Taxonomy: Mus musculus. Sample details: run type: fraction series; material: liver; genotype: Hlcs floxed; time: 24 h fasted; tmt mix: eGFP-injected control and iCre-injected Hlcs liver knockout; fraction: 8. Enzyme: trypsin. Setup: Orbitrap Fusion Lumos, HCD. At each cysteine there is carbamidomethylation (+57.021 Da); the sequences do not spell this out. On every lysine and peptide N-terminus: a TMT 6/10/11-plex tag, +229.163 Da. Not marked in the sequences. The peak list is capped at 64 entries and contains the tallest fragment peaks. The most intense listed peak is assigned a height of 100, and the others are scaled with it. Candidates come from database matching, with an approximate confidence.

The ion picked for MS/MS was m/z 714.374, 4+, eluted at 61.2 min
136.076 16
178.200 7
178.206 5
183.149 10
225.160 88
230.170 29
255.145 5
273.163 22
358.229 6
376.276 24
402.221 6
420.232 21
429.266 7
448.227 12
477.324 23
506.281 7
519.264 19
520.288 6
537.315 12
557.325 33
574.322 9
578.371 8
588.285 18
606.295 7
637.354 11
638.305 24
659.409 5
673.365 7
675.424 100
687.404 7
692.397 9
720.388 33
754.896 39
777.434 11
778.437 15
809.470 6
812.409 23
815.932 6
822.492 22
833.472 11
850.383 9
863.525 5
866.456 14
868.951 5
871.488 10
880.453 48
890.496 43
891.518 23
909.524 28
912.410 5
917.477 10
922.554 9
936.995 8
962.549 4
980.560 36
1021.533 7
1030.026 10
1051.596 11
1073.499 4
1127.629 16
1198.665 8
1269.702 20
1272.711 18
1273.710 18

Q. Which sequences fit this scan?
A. QAQYLGMPIN[Deamidated]GPFKPDHYRY - 0.99

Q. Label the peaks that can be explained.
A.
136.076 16 Imm-Y
178.200 7 ?
178.206 5 ?
183.149 10 ?
225.160 88 ?
230.170 29 whole tag
255.145 5 ?
273.163 22 ?
358.229 6 b1
376.276 24 ?
402.221 6 ?
420.232 21 ?
429.266 7 b2
448.227 12 ?
477.324 23 ?
506.281 7 ?
519.264 19 ?
520.288 6 ?
537.315 12 ?
557.325 33 b3
574.322 9 ?
578.371 8 ?
588.285 18 ?
606.295 7 ?
637.354 11 ?
638.305 24 y4
659.409 5 GPFK internal
673.365 7 ?
675.424 100 ?
687.404 7 ?
692.397 9 a4
720.388 33 b4
754.896 39 y10++
777.434 11 ?
778.437 15 ?
809.470 6 ?
812.409 23 y11++
815.932 6 ?
822.492 22 ?
833.472 11 b5
850.383 9 y6
863.525 5 ?
866.456 14 ?
868.951 5 y12++
871.488 10 ?
880.453 48 ?
890.496 43 b6
891.518 23 ?
909.524 28 ?
912.410 5 ?
917.477 10 y13++
922.554 9 ?
936.995 8 ?
962.549 4 ?
980.560 36 ?
1021.533 7 b7
1030.026 10 ?
1051.596 11 ?
1073.499 4 ?
1127.629 16 ?
1198.665 8 ?
1269.702 20 ?
1272.711 18 ?
1273.710 18 ?

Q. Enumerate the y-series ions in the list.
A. y4, y6, y10, y11, y12 and y13.